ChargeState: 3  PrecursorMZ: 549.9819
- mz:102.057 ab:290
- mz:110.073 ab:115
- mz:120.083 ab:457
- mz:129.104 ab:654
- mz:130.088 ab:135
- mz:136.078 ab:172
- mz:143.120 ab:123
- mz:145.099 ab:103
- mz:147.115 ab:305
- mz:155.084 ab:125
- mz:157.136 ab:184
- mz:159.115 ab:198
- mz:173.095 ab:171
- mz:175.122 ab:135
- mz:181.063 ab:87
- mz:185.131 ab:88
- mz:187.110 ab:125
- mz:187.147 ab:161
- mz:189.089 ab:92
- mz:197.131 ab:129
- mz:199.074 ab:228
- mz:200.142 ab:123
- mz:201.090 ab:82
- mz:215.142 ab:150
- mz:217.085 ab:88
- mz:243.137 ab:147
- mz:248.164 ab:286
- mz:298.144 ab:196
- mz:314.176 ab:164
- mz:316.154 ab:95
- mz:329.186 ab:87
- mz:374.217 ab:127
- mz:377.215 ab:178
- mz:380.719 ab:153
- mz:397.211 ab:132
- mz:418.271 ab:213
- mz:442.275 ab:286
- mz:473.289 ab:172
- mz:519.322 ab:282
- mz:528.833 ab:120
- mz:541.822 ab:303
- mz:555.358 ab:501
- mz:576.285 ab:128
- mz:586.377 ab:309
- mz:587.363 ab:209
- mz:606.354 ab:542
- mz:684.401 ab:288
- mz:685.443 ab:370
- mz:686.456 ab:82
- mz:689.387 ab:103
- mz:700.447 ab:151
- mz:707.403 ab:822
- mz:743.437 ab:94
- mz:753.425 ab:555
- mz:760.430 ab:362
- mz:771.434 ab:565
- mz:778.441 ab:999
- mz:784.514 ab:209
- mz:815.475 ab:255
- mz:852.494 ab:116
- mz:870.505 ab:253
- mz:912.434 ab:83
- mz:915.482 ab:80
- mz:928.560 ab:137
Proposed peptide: KAELIESVATSTGLTK
Estimated probability: 99%
Error: +9.0 ppm
Intensity explained: 71%
Backbone bonds with an ion: 13 of 15
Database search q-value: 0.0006
Observed mass: 1646.924 Da
Cleavage: one end was not made by the enzyme
Peak labels: 102.057 -> imm E, 129.104 -> y1-H2O, 130.088 -> y1-NH3, 145.099 -> internal AT-CO, 147.115 -> y1, 155.084 -> internal AT-H2O, 159.115 -> internal SV-CO, 173.095 -> internal AT, 187.110 -> internal SV, 187.147 -> internal LT-CO, 189.089 -> internal TS, 197.131 -> internal LT-H2O, 199.074 -> internal ES-H2O, 200.142 -> b2, 201.090 -> internal AE, 215.142 -> internal LT, 217.085 -> internal ES, 243.137 -> internal EL, 248.164 -> y2, 298.144 -> internal ESV-H2O, 314.176 -> internal AEL, 316.154 -> internal ESV, 329.186 -> b3, 377.215 -> b7-H2O^2+, 380.719 -> y8-H2O^2+, 418.271 -> y4, 442.275 -> b4, 519.322 -> y5, 555.358 -> b5, 606.354 -> y6, 684.401 -> b6, 689.387 -> y7-H2O, 707.403 -> y7, 743.437 -> a7, 753.425 -> b7-H2O, 760.430 -> y8-H2O, 771.434 -> b7, 778.441 -> y8, 852.494 -> b8-H2O, 870.505 -> b8

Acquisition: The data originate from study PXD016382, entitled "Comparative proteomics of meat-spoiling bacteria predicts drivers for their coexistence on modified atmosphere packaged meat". Peptides were produced with trypsin as the protease. Run on Q Exactive HF-X, fragmented with HCD.